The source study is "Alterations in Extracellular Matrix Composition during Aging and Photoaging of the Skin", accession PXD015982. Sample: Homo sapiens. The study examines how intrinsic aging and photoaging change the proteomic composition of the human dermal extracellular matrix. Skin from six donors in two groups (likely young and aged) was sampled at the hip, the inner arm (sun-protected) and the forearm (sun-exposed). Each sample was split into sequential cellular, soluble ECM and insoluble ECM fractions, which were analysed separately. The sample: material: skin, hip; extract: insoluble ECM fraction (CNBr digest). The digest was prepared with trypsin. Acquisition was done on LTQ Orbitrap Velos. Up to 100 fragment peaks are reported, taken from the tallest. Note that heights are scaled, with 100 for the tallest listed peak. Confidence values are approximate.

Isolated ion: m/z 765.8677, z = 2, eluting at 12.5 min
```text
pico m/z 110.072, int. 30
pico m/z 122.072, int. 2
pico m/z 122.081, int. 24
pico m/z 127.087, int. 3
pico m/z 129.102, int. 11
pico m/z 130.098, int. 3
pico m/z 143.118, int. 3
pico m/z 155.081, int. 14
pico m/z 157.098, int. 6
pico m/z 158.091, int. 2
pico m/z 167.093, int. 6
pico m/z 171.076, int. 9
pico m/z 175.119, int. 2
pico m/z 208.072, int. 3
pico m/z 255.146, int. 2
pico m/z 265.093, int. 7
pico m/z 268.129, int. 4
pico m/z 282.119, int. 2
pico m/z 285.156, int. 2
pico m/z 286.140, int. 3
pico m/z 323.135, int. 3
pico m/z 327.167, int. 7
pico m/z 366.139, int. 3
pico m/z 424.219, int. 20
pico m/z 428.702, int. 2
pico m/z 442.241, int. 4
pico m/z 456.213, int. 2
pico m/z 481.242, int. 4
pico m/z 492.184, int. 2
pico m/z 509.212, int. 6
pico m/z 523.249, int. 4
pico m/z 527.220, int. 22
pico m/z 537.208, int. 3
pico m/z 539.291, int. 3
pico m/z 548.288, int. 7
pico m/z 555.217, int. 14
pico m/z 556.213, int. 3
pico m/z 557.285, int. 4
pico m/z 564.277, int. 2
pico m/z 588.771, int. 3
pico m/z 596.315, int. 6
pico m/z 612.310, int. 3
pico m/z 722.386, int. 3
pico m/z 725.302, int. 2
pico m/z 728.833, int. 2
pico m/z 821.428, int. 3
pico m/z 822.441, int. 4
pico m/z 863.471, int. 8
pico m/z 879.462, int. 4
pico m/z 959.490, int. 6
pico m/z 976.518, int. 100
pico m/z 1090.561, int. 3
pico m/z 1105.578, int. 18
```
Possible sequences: {"DGTSGHP(ox)GPIGPP(ox)GPR": "tentative, 55%", "DGTSGHPGP(ox)IGPP(ox)GPR": "doubtful, 15%"}
Neutral mass: 1529.721 Da
Peak assignments, taking the likeliest candidate:
- 976.518: y10
- 110.072: immonium H
- 527.220: a6
- 555.217: b6
- 155.081: internal GP
- 171.076: internal P(ox)G
- 863.471: y9
- 596.315: y6
- 959.490: y10-NH3
- 268.129: internal P(ox)GP
- 557.285: y11++
- 442.241: y4
- 127.087: internal GP-CO
- 539.291: y5
- 537.208: b6-H2O
- 158.091: y1-NH3
- 255.146: y2-NH3
- 175.119: y1
- 282.119: internal SGH